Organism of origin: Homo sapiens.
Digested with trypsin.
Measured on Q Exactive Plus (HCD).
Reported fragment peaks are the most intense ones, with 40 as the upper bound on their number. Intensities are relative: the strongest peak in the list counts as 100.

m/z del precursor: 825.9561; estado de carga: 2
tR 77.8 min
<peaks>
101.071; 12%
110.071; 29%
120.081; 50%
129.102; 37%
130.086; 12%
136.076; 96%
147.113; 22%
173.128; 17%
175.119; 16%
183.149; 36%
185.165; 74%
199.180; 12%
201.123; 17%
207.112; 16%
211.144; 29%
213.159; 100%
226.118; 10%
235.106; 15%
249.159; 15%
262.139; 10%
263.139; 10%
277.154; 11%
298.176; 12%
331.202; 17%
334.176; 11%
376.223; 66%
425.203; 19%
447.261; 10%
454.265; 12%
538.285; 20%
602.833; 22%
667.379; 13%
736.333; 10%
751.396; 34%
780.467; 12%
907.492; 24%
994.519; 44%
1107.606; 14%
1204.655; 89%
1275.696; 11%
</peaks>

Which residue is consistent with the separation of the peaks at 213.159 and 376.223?
Measured gap 163.064 versus residue mass 163.063: a match to tyrosine (Y).

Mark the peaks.
b2 (213.159), immonium Y (136.076), y12 (1204.655), a2 (185.165), b3 (376.223), y10 (994.519), y1-H2O (129.102), internal-PL-CO (183.149), y7 (751.396), internal-PL (211.144), y9 (907.492), y1 (147.113), y12(2+) (602.833), y4 (538.285), y3 (425.203), internal-LS (201.123), internal-LS-CO (173.128), internal-YA-CO (207.112), internal-YA (235.106), internal-LY-CO (249.159), y11 (1107.606), internal-PLS (298.176), internal-PLSGV (454.265), y1-NH3 (130.086), internal-LY (277.154), y13 (1275.696), internal-VYA (334.176), internal-VY (263.139), y2 (262.139), b4 (447.261)

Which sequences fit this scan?
* LVYAPLSGVGGVLYDK, secure, 99%

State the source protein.
Ribosome biogenesis protein BMS1 homolog (BMS1, Q14692), residues 334 to 349.

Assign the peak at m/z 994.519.
m/z 994.519 is due to y10, that is, the last 10 residues (SGVGGVLYDK), charge 1+.